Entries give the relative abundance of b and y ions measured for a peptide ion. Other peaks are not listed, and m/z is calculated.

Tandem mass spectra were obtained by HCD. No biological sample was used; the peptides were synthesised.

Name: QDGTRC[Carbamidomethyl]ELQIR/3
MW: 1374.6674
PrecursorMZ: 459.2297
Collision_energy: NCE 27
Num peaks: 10
175.1190 21 y1
288.2030 25 y2
416.2616 79 y3
487.7636 18 y7(2+)
529.3456 36 y4
538.2875 14 y8(2+)
566.7982 100 y9(2+)
624.3117 46 y10(2+)
658.3882 7 y5
818.4189 7 y6

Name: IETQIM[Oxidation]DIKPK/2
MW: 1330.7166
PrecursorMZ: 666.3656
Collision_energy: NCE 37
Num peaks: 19
147.1128 17 y1
243.1339 67 b2
244.1656 100 y2
344.1816 8 b3
372.2605 35 y3
374.2071 2 y6(2+)
430.7491 3 y7(2+)
472.2402 10 b4
485.3446 22 y4
494.7784 2 y8(2+)
545.3022 3 y9(2+)
585.3243 2 b5
600.3715 14 y5
747.4069 23 y6
847.3866 2 b7
860.4910 21 y7
988.5496 6 y8
1089.5973 11 y9
1218.6399 2 y10

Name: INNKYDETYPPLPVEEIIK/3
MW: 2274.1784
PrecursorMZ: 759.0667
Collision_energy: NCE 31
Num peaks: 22
147.1128 6 y1
228.1343 3 b2
260.1969 3 y2
342.1772 1 b3
373.2809 2 y3
414.2473 7 y7(2+)
470.2722 2 b4
489.7300 2 b8(2+)
502.3235 2 y4
519.3157 4 y9(2+)
567.8421 100 y10(2+)
631.3661 2 y5
633.3355 4 b5
730.4345 1 y6
748.3624 2 b6
827.4873 30 y7
877.4050 3 b7
940.5714 4 y8
978.4527 7 b8
1037.6241 20 y9
1134.6769 21 y10
1141.5160 9 b9